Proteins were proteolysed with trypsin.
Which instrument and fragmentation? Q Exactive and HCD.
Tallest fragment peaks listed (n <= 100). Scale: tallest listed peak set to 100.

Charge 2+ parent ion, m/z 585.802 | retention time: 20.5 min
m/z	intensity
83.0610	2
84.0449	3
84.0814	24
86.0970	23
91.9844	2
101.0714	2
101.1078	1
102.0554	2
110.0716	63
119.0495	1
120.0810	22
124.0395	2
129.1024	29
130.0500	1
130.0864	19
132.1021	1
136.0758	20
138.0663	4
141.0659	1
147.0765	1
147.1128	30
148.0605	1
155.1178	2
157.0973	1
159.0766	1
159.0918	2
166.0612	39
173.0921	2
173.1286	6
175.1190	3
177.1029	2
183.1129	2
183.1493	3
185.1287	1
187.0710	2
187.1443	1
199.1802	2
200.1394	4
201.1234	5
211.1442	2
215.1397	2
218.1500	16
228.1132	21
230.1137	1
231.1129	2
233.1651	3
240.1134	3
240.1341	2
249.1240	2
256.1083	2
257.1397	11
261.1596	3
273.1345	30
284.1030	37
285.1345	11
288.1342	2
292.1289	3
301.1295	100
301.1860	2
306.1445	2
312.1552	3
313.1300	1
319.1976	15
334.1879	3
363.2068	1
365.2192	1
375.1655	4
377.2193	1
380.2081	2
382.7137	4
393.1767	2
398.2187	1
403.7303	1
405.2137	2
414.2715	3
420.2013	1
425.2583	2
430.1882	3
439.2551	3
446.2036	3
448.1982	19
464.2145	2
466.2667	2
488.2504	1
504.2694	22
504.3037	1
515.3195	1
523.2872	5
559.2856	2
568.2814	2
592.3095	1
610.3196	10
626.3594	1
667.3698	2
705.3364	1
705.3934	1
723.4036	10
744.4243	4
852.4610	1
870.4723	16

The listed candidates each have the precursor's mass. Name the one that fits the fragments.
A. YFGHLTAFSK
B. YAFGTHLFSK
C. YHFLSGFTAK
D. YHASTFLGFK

C (YHFLSGFTAK). Matched b and y ions stand at 2 for A, 2 for B, 12 for C and 4 for D.

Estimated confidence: 0.99
Fragment matches:
mz,ion
84.0814,imm(K-NH3)
86.0970,imm(L/I)
101.1078,imm(K)
110.0716,imm(H)
120.0810,imm(F)
129.1024,y1-H2O
130.0864,y1-NH3
136.0758,imm(Y)
147.1128,y1
173.0921,internal-TA
200.1394,y2-H2O
201.1234,y2-NH3
218.1500,y2
231.1129,internal-FT-H2O
233.1651,internal-FL-CO
249.1240,internal-FT
257.1397,internal-HF-CO
261.1596,internal-FL
273.1345,a2
285.1345,internal-HF
288.1342,internal-GFT-H2O
292.1289,internal-SGF
301.1295,b2
301.1860,y3-H2O
306.1445,internal-GFT
319.1976,y3
393.1767,internal-SGFT
398.2187,internal-HFL
405.2137,internal-FLSG
420.2013,a3
430.1882,b3-H2O
448.1982,b3
466.2667,y4
504.2694,y9 2+
523.2872,y5
592.3095,y6-H2O
610.3196,y6
705.3364,b6
705.3934,y7-H2O
723.4036,y7
852.4610,y8-H2O
870.4723,y8